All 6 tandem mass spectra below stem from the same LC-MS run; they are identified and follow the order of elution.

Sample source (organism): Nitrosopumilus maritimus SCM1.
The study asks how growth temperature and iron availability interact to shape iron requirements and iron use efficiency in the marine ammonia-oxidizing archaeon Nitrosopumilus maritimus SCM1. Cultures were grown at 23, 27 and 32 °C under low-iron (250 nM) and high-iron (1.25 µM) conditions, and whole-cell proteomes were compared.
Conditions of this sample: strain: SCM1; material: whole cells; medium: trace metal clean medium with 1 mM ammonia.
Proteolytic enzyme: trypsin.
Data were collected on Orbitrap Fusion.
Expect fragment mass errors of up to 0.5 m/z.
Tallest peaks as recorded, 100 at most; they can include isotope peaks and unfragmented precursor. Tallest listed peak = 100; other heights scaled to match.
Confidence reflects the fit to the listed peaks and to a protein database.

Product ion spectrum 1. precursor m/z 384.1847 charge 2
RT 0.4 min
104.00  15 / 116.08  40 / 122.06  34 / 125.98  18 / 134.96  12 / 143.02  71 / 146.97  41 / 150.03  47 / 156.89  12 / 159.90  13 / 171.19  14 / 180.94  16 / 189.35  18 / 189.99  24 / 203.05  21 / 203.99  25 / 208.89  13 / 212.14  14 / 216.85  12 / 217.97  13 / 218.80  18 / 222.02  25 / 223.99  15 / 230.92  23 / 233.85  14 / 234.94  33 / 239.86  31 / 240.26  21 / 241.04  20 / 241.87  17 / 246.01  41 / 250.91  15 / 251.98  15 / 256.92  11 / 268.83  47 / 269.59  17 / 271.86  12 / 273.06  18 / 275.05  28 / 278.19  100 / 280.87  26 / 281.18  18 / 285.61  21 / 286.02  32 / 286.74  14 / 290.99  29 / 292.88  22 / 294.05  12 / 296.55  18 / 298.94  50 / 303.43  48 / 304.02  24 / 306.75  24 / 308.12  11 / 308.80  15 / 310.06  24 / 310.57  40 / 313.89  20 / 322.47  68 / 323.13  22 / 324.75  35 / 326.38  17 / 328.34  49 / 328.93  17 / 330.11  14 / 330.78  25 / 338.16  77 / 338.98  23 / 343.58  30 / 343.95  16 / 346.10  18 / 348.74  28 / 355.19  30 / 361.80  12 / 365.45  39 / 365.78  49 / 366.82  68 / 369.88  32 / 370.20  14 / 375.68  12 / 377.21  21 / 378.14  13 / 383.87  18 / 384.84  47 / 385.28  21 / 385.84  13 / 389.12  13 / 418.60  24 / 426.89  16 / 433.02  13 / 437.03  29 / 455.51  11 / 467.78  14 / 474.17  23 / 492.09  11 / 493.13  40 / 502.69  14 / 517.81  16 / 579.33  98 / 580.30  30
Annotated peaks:
146.97,y(1)
278.19,y(2)
377.21,y(3)
579.33,y(5)
171.19,b(2)-H2O
104.00,immonium M
580.30,y(5) iso1
Potential peptides:
#1 STSDVMK (90%)

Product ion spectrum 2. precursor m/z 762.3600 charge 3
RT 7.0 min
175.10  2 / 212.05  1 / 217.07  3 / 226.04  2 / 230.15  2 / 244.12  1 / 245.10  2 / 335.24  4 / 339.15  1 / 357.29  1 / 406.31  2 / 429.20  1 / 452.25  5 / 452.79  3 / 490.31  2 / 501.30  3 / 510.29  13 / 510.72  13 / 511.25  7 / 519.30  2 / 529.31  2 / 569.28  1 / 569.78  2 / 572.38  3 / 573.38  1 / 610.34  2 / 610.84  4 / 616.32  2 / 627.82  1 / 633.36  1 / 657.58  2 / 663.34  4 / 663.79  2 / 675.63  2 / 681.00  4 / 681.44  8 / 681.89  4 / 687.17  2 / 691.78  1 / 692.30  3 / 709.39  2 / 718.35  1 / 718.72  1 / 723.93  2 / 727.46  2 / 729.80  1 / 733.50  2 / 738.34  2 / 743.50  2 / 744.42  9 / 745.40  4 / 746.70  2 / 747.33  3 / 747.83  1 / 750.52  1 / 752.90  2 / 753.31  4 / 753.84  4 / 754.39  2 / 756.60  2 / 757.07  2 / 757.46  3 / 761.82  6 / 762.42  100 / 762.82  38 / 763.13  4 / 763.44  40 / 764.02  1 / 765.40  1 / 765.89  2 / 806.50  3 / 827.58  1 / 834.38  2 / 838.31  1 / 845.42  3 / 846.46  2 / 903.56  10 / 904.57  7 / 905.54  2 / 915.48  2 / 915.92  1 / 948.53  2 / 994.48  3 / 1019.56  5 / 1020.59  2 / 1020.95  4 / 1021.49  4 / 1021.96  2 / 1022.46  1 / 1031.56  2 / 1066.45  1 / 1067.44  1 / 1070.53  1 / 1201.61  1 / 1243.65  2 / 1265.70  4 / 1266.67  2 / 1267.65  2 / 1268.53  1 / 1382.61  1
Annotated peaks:
572.38,y(5)
709.39,y(6)
806.50,y(7)
903.56,y(8)
452.25,y(8)++
1031.56,y(9)
510.29,y(14)+++
1021.49,y(18)++
681.44,y(18)+++
245.10,b(2)
757.46,b(6)
1066.45,b(9)
627.82,b(11)++
1382.61,b(12)
691.78,b(12)++
1019.56,b(18)++
230.15,y(2)-H2O
217.07,a(2)
573.38,y(5) iso1
904.57,y(8) iso1
Potential peptides:
#1 DEPDHYGHDSTKPPHPNITK (99%)

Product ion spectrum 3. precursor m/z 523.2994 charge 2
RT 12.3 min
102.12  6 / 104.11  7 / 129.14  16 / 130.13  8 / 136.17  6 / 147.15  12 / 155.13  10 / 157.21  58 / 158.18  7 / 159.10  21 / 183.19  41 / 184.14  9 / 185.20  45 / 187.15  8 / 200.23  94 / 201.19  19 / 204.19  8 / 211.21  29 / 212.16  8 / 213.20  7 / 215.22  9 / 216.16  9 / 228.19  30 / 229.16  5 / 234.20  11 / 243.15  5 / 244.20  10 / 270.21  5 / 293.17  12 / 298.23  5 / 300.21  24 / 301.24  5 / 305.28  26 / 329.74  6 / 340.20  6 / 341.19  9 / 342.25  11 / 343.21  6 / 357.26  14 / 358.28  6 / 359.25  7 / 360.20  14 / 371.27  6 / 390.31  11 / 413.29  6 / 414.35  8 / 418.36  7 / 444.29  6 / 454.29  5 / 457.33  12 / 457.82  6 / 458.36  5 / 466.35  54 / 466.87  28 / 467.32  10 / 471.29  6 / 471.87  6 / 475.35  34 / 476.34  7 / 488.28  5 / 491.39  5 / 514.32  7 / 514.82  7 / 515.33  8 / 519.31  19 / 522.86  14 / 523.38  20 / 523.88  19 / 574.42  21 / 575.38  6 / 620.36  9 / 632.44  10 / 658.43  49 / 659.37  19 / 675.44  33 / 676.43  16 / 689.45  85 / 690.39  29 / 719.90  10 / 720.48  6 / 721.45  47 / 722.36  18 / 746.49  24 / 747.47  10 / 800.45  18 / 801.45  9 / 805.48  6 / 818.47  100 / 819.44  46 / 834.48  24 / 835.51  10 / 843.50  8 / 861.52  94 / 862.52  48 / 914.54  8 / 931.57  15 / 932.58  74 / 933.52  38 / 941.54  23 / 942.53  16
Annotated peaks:
147.15,y(1)
204.19,y(2)
305.28,y(3)
418.36,y(4)
475.35,y(5)
574.42,y(6)
675.44,y(7)
746.49,y(8)
861.52,y(9)
932.58,y(10)
466.87,y(10)++
185.20,b(2)
300.21,b(3)
371.27,b(4)
129.14,y(1)-H2O
187.15,y(2)-NH3
457.33,y(5)-H2O
843.50,y(9)-H2O
914.54,y(10)-H2O
454.29,b(5)-H2O
157.21,a(2)
444.29,a(5)
514.32,parent-H2O++
476.34,y(5) iso1
575.38,y(6) iso1
676.43,y(7) iso1
747.47,y(8) iso1
862.52,y(9) iso1
933.52,y(10) iso1
Potential peptides:
#1 IADATVGLTGK (99%)

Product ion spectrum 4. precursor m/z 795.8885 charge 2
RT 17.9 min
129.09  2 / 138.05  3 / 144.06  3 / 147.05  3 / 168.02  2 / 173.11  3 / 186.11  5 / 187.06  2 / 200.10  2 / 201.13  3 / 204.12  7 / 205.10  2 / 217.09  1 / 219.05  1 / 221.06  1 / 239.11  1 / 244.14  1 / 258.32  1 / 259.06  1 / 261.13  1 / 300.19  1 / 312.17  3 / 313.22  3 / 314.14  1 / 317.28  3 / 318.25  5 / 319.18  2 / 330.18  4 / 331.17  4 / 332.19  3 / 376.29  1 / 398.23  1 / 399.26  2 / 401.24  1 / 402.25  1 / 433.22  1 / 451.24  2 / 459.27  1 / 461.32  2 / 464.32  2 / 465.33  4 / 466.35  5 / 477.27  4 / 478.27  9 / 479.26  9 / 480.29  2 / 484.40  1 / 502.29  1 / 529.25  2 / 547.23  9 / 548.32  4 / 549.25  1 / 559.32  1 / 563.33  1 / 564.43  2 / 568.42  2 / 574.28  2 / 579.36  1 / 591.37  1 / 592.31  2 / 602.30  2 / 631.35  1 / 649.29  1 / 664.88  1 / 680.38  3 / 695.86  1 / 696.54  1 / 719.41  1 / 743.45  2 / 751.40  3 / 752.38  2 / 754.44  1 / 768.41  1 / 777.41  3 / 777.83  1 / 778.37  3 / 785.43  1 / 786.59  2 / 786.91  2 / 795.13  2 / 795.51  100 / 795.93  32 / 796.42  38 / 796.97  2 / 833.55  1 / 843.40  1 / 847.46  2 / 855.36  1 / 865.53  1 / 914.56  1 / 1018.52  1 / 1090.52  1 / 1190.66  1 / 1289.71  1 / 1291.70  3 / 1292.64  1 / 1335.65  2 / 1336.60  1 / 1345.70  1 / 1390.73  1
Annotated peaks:
147.05,y(1)
547.23,y(5)
261.13,b(2)
129.09,y(1)-H2O
529.25,y(5)-H2O
786.91,parent-H2O++
548.32,y(5) iso1
Potential peptides:
#1 M[+15.9949]IAGVEKPDSGEVDK (90%)

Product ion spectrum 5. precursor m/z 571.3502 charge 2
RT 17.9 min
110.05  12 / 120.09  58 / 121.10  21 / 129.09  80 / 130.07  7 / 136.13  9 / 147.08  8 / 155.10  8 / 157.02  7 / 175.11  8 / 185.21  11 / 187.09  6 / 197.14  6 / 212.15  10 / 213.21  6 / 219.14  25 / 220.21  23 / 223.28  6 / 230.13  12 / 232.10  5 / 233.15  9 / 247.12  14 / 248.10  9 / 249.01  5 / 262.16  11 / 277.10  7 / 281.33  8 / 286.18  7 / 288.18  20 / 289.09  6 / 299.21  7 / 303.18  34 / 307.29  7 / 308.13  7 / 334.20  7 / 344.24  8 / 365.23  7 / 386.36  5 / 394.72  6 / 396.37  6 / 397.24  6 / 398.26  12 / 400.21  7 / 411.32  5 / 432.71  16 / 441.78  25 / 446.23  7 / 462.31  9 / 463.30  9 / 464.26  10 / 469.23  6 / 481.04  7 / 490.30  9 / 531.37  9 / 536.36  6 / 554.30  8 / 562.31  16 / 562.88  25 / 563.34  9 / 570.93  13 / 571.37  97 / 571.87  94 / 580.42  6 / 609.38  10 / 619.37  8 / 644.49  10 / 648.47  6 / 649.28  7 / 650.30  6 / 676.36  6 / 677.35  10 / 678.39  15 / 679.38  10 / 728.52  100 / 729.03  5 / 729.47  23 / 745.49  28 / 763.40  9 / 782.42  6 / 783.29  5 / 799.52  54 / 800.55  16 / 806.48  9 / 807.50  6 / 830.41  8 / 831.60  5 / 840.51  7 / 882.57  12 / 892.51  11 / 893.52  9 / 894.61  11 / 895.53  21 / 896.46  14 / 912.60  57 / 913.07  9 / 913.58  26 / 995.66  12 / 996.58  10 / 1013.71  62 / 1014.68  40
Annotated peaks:
175.11,y(1)
288.18,y(2)
728.52,y(6)
799.52,y(7)
912.60,y(8)
1013.71,y(9)
230.13,b(2)
782.42,y(7)-NH3
894.61,y(8)-H2O
895.53,y(8)-NH3
995.66,y(9)-H2O
212.15,b(2)-H2O
396.37,b(4)-H2O
386.36,a(4)
562.31,parent-H2O++
800.55,y(7) iso1
896.46,y(8)-NH3 iso1
1014.68,y(9) iso1
Potential peptides:
#1 KTIAPTLELR (99%)

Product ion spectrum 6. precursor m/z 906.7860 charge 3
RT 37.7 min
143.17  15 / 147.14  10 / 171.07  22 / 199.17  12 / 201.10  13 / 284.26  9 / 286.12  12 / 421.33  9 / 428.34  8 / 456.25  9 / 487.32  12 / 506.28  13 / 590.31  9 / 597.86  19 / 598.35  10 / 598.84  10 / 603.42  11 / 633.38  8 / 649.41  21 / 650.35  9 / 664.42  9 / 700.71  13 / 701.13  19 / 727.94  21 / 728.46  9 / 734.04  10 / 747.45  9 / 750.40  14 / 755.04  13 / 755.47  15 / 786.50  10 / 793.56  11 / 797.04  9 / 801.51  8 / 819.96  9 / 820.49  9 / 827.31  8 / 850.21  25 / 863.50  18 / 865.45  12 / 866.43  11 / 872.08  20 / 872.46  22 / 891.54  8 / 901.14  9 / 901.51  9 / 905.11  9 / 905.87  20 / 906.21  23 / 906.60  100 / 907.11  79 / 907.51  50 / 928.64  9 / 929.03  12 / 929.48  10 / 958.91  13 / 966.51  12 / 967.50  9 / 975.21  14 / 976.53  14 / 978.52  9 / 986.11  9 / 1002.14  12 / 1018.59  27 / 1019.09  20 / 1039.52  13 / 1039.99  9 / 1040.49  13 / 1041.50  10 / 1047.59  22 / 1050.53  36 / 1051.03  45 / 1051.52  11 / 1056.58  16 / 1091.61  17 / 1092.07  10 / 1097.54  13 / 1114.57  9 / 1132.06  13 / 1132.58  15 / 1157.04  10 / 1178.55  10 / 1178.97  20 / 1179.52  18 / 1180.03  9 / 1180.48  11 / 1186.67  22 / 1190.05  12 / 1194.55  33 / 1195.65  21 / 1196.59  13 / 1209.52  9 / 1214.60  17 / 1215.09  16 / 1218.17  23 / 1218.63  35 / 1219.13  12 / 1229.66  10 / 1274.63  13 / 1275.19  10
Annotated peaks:
147.14,y(1)
750.40,y(6)
863.50,y(7)
1114.57,y(9)
1229.66,y(10)
872.08,y(14)++
1002.14,y(16)++
1050.53,y(17)++
1132.06,y(18)++
1190.05,y(19)++
1218.17,y(20)++
1274.63,y(21)++
850.21,y(21)+++
171.07,b(2)
284.26,b(3)
456.25,b(5)
976.53,b(9)
1186.67,b(20)++
1097.54,y(9)-NH3
143.17,a(2)
928.64,y(15)++ or b(16)++
901.14,parent-H2O+++
Potential peptides:
#1 GILGDYPM[+15.9949]LYNHVDHNIQFQTVK (99%)